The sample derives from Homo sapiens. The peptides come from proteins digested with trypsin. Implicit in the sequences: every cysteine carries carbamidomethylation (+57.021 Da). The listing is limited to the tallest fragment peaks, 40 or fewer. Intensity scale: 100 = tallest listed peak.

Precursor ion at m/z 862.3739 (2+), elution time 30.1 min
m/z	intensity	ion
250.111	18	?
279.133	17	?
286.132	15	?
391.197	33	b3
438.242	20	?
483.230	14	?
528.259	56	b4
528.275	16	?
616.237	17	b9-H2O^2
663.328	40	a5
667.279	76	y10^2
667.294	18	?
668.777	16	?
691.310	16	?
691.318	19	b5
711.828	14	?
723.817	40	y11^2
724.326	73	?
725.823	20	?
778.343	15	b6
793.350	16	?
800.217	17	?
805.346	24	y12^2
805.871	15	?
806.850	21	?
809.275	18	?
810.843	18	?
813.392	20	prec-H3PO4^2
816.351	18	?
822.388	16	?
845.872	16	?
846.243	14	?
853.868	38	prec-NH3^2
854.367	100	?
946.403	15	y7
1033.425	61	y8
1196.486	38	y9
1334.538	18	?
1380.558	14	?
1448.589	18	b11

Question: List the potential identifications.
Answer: NYLHYSLY[+79.9663]DQAEK
Probability correct: 0.99
Other candidates: none